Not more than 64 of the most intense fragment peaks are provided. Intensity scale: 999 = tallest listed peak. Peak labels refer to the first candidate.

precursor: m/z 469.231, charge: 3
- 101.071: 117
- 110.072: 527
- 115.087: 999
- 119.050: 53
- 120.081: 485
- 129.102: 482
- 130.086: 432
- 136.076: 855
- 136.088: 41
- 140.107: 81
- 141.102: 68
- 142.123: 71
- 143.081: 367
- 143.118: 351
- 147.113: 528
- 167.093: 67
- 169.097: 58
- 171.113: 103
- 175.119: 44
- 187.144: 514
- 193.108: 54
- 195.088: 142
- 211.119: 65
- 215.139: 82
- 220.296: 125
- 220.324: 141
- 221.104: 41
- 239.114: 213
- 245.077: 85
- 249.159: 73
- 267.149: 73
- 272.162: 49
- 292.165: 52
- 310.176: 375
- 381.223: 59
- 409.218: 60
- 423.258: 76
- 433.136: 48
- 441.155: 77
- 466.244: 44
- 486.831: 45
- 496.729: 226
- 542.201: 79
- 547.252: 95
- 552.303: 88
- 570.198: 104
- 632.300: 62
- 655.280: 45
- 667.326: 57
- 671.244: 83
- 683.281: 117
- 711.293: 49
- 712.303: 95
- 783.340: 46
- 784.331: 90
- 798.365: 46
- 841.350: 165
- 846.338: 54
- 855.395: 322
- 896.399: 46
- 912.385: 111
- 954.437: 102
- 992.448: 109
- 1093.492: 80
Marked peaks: 147.11 -> y1, 310.18 -> y2, 423.26 -> y3, 552.30 -> y4, 667.33 -> y5, 798.37 -> y6, 855.40 -> y7, 992.45 -> y8, 496.73 -> y8++, 1093.49 -> y9, 547.25 -> y9++, 632.30 -> y11++, 143.08 -> b2, 129.10 -> y1-H2O, 130.09 -> y1-NH3, 292.17 -> y2-H2O, 267.15 -> b6-H2O++, 115.09 -> a2, 143.12 -> internal GI-CO, 167.09 -> internal HG-CO, 171.11 -> internal GI, 187.14 -> internal IT-CO, 195.09 -> internal HG, 211.12 -> internal TH-CO, 215.14 -> internal IT, 221.10 -> internal TH-H2O, 239.11 -> internal TH, 245.08 -> internal DE, 272.16 -> internal GIT, 409.22 -> internal GITH, 433.14 -> internal GMDE, 441.16 -> internal HGMD, 110.07 -> immonium H, 136.08 -> immonium Y
Best hit: AAGITHGMDELYK (confidence 99%)
Share of listed intensity explained: 74%; Taxon: Aequorea victoria; Precursor neutral mass: 1404.671 Da; Termini: one end was not made by the enzyme

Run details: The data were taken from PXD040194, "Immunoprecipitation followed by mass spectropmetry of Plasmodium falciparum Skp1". The sample was prepared from Plasmodium falciparum 3D7. The protein sample was treated with trypsin for digestion. Instrument: Q Exactive HF (fragmentation by HCD).